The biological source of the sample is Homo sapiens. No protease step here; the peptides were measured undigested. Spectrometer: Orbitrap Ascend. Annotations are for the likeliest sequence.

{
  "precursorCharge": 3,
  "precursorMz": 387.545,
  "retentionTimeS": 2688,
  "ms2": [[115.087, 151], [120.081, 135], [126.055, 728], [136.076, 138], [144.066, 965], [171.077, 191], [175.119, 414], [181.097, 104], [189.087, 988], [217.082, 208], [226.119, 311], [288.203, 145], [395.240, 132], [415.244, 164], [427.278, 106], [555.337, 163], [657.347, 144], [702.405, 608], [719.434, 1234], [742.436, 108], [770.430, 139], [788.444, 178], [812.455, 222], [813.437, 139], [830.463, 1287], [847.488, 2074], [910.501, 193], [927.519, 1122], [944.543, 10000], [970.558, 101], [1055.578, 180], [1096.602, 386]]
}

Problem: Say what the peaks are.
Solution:
y1 175.12
y2 288.20
y5 719.43
y6 847.49
y7 944.54
b2 217.08
y3-17 427.28
y4-17 555.34
y5-17 702.41
y6-17 830.46
y7-17 927.52
a2 189.09
internal PQ 226.12
internal PQFQR 657.35
internal PQFQRL 770.43
immonium F 120.08

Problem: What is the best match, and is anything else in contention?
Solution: DTPQFQRLR
Posterior probability: 0.99

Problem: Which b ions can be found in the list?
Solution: b2.